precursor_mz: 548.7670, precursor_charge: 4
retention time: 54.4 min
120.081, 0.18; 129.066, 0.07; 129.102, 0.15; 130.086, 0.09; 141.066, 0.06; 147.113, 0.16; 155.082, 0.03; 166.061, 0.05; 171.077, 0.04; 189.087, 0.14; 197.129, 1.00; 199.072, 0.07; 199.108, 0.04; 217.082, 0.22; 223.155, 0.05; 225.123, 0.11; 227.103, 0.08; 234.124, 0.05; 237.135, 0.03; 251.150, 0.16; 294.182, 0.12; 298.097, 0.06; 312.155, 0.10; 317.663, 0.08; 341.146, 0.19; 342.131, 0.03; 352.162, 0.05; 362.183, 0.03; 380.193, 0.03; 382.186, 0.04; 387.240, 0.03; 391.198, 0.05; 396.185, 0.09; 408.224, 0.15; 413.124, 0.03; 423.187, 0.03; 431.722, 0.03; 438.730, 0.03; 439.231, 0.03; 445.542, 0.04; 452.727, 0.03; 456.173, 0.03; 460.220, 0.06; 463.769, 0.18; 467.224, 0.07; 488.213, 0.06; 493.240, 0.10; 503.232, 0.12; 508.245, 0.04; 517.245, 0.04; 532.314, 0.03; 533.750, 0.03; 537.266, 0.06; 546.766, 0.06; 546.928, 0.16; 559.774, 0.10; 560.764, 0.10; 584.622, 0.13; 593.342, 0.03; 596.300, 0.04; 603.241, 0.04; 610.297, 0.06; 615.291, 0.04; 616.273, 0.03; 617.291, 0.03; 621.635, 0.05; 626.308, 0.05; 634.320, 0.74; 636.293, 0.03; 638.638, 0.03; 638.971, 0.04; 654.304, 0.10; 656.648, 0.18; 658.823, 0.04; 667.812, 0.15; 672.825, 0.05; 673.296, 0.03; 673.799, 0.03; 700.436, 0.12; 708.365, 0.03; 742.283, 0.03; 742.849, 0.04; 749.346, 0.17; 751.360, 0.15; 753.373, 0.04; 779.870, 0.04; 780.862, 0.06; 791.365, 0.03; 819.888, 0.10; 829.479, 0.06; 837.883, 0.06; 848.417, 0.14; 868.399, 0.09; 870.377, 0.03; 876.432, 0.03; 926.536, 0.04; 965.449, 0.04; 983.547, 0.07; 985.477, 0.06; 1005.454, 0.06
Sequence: [-17.0265]-QLSELHC[+57.0215]DKLHVDPENFK (very high, 99%)
Modified residues: cyclisation to pyroglutamate on the N-terminus and carbamidomethylation on C7; Precursor error: +1.0 ppm; Matched intensity: 67%; Bonds covered: 13 of 17; Measured neutral mass: 2191.039 Da; Residues whose order the peaks leave open: Q1-L2, C7-L10
Fragment matches: 197.129: a2, 634.320: y5, 217.082: int SE, 341.146: int PEN, 656.648: y16(3+), 120.081: imm(F), 749.346: y6, 251.150: int LH, 546.928: y13(3+), 147.113: y1, 129.102: y1-H2O, 408.224: y3, 751.360: y12(2+), 848.417: y7, 189.087: int SE-CO, 584.622: y14(3+), 294.182: y2, 225.123: b2, 312.155: b3, 493.240: y8(2+), 819.888: y13(2+), 130.086: y1-NH3, 227.103: int PE, 317.663: y5(2+), 199.072: int SE-H2O, 467.224: int SELH, 985.477: y8, 488.213: int PENF, 537.266: y4, 298.097: int HC[+57.0215], 352.162: int HVD, 391.198: y3-NH3, 672.825: b11(2+), 223.155: int LH-CO, 517.245: int C[+57.0215]DKL, 199.108: int PE-CO, 779.870: b13(2+), 742.849: y12-NH3(2+), 617.291: y5-NH3, 237.135: int HV, 423.187: b4-H2O, 456.173: int DPEN, 342.131: int DPE, 380.193: int ELH, 413.124: int HC[+57.0215]D, 876.432: y14(2+), 362.183: int ELH-H2O

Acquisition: Sample from Homo sapiens. Experimental condition: clinical group: histologically normal; time: fetal; material: liver; extract: basic reversed-phase peptide fractionation; method: basic reversed-phase fractionation, LTQ Orbitrap Elite; fraction: 05. Fragmentation used: HCD.